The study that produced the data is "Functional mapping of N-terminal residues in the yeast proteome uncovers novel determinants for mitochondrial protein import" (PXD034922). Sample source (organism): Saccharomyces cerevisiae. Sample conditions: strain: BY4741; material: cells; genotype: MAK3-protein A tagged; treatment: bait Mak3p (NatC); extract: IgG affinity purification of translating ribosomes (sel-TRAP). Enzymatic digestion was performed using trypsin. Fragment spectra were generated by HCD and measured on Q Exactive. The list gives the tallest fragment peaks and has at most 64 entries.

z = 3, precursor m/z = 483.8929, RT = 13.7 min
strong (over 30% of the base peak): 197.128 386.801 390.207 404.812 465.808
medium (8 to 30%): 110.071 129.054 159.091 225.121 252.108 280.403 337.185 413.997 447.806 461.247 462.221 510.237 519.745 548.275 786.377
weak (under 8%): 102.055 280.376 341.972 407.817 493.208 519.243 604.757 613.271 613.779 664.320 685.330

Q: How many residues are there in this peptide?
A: It has 13 residues.

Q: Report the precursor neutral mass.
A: 1448.657 Da, i.e. (m/z − 1.00728) × 3.

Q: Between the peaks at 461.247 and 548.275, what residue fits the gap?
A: Spacing 87.028 -> serine (S), residue mass 87.032.

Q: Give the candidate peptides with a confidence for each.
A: [Gln->pyro-Glu]-QLGMNHTHSAQSR
Chance of being right: 99%

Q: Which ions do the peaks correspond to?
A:
m/z 390.207: y3
m/z 461.247: y4
m/z 548.275: y5
m/z 685.330: y6
m/z 786.377: y7
m/z 462.221: y8++
m/z 519.243: y9++
m/z 613.271: y11++
m/z 225.121: b2
m/z 510.237: y9-H2O++
m/z 604.757: y11-NH3++
m/z 197.128: a2
m/z 252.108: int. NH
m/z 110.071: Imm-H
m/z 519.745: y9++ isotope

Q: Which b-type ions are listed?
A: b2.

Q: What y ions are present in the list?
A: y3, y4, y5, y6, y7, y8, y9 and y11.

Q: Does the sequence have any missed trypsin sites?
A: No missed sites.

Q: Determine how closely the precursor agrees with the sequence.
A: The calculated value is m/z 483.8932, and the resulting error is -0.7 ppm.